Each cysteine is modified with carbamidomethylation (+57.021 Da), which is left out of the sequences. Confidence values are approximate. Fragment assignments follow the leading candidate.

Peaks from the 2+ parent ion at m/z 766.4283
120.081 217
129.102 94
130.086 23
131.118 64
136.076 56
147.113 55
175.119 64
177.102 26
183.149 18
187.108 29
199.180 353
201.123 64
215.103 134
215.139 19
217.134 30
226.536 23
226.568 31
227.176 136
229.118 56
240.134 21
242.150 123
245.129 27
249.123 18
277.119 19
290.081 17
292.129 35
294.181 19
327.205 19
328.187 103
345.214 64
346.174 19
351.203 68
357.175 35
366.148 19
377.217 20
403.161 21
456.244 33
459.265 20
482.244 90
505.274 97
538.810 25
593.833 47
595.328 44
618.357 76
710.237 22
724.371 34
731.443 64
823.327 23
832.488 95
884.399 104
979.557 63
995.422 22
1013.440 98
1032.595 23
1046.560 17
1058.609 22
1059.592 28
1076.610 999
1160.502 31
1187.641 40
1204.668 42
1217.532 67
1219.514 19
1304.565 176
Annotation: imm F (120.081) | y_1 (175.119) | a_2 (187.108) | int DL-CO (201.123) | b_2 (215.103) | int TL (215.139) | int PF-CO (217.134) | int DL (229.118) | int LQ (242.150) | int PF (245.129) | int FT (249.123) | b_3 (328.187) | int PFT (346.174) | int DLQ (357.175) | y_3 (377.217) | b_4 (456.244) | y_5 (505.274) | y_10^2+ (538.810) | y_11-H2O^2+ (593.833) | y_6 (618.357) | y_7 (731.443) | y_8 (832.488) | y_9 (979.557) | y_10-H2O (1058.609) | y_10-NH3 (1059.592) | y_10 (1076.610) | y_11-NH3 (1187.641) | y_11 (1204.668)
Match: VDLQPFTLIGATTR
Estimated confidence: high, 99%
Modifications: none | Matched intensity: 57% | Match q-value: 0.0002 | Source protein: Holliday junction branch migration complex subunit RuvB (ruvB, H9UAJ0) | Position in protein: 162-175 | Organism: Fervidobacterium pennivorans | Measured neutral mass: 1530.842 Da | Order taken from the database: V1-D2, G10-A11
Likely also present: LLSGFECEIMGFK (2+, m/z 765.87): y_1 (147.113) | b_2 (227.176) | y_2 (294.181) | y_3 (351.203) | y_4 (482.244) | y_5 (595.328) | y_6 (724.371) | y_7 (884.399) | y_8 (1013.440) | y_10 (1217.532) | y_11 (1304.565)

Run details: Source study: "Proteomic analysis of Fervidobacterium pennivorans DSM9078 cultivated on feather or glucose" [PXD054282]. Sampled organism(s): Fervidobacterium pennivorans DSM 9078. Experimental condition: strain: DSM 9078; genome: CP003260. Cleaved with trypsin. Instrument of acquisition: Orbitrap Exploris 480.